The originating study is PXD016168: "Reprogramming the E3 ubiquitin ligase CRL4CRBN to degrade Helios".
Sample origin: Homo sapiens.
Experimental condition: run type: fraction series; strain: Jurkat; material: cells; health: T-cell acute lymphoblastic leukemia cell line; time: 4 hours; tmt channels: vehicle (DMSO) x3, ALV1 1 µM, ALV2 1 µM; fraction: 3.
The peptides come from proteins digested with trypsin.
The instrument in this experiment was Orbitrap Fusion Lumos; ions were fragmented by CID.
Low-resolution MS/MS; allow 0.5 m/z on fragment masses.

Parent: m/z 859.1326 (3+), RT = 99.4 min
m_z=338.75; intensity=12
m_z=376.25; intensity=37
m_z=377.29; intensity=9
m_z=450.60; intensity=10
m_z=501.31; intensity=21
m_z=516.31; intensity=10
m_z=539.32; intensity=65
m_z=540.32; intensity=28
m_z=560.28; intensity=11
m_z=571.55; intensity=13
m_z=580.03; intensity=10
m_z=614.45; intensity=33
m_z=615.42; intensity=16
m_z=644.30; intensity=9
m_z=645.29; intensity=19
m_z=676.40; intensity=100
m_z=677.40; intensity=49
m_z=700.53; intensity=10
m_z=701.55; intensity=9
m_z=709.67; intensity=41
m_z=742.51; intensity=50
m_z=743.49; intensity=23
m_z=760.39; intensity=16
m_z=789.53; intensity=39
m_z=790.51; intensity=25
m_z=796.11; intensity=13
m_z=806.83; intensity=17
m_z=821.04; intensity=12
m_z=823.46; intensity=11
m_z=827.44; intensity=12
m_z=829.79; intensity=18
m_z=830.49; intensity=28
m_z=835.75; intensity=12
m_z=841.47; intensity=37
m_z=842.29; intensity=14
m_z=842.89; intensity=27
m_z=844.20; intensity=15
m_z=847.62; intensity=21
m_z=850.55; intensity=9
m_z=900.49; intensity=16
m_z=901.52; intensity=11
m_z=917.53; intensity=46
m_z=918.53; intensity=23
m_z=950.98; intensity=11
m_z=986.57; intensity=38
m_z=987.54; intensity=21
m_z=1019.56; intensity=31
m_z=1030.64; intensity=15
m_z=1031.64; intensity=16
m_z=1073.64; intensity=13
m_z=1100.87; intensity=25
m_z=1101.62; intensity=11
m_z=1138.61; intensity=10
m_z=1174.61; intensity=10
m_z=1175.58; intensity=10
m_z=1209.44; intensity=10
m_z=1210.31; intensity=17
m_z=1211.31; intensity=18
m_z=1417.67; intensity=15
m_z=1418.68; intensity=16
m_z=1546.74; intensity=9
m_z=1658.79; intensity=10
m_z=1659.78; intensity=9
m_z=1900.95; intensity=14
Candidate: (tmt)-ASLLQN(deam)ESTNEQLQIHYK(tmt)
ID confidence: 0.55
Alternative assignments: (tmt)-ASLLQ(deam)NESTNEQLQIHYK(tmt) (0.30)
Too few site-determining ions to place the modification firmly.
Protein's organism: Homo sapiens
Neutral mass: 2574.376 Da
Fragment annotation, taking the likeliest candidate:
m_z=338.75; intensity=12; assignment=y3(2+)
m_z=376.25; intensity=37; assignment=y1
m_z=377.29; intensity=9; assignment=y1 isotope
m_z=450.60; intensity=10; assignment=unassigned
m_z=501.31; intensity=21; assignment=b3
m_z=516.31; intensity=10; assignment=unassigned
m_z=539.32; intensity=65; assignment=y2
m_z=540.32; intensity=28; assignment=y2 isotope
m_z=560.28; intensity=11; assignment=unassigned
m_z=571.55; intensity=13; assignment=unassigned
m_z=580.03; intensity=10; assignment=y7(2+)
m_z=614.45; intensity=33; assignment=b4
m_z=615.42; intensity=16; assignment=b4 isotope
m_z=644.30; intensity=9; assignment=unassigned
m_z=645.29; intensity=19; assignment=b10(2+)
m_z=676.40; intensity=100; assignment=y3
m_z=677.40; intensity=49; assignment=y3 isotope
m_z=700.53; intensity=10; assignment=b11-18(2+)
m_z=701.55; intensity=9; assignment=unassigned
m_z=709.67; intensity=41; assignment=b11(2+)
m_z=742.51; intensity=50; assignment=b5
m_z=743.49; intensity=23; assignment=b5 isotope
m_z=760.39; intensity=16; assignment=unassigned
m_z=789.53; intensity=39; assignment=y4
m_z=790.51; intensity=25; assignment=y4 isotope
m_z=796.11; intensity=13; assignment=unassigned
m_z=806.83; intensity=17; assignment=unassigned
m_z=821.04; intensity=12; assignment=b13-18(2+)
m_z=823.46; intensity=11; assignment=unassigned
m_z=827.44; intensity=12; assignment=unassigned
m_z=829.79; intensity=18; assignment=b13(2+)
m_z=830.49; intensity=28; assignment=unassigned
m_z=835.75; intensity=12; assignment=unassigned
m_z=841.47; intensity=37; assignment=unassigned
m_z=842.29; intensity=14; assignment=unassigned
m_z=842.89; intensity=27; assignment=unassigned
m_z=844.20; intensity=15; assignment=unassigned
m_z=847.62; intensity=21; assignment=unassigned
m_z=850.55; intensity=9; assignment=unassigned
m_z=900.49; intensity=16; assignment=y5-17
m_z=901.52; intensity=11; assignment=y5-17 isotope
m_z=917.53; intensity=46; assignment=y5
m_z=918.53; intensity=23; assignment=y5 isotope
m_z=950.98; intensity=11; assignment=b15(2+)
m_z=986.57; intensity=38; assignment=b7
m_z=987.54; intensity=21; assignment=b7 isotope
m_z=1019.56; intensity=31; assignment=unassigned
m_z=1030.64; intensity=15; assignment=y6
m_z=1031.64; intensity=16; assignment=unassigned
m_z=1073.64; intensity=13; assignment=b8
m_z=1100.87; intensity=25; assignment=b17(2+)
m_z=1101.62; intensity=11; assignment=unassigned
m_z=1138.61; intensity=10; assignment=unassigned
m_z=1174.61; intensity=10; assignment=b9
m_z=1175.58; intensity=10; assignment=unassigned
m_z=1209.44; intensity=10; assignment=unassigned
m_z=1210.31; intensity=17; assignment=unassigned
m_z=1211.31; intensity=18; assignment=unassigned
m_z=1417.67; intensity=15; assignment=b11
m_z=1418.68; intensity=16; assignment=b11 isotope
m_z=1546.74; intensity=9; assignment=unassigned
m_z=1658.79; intensity=10; assignment=b13
m_z=1659.78; intensity=9; assignment=b13 isotope
m_z=1900.95; intensity=14; assignment=unassigned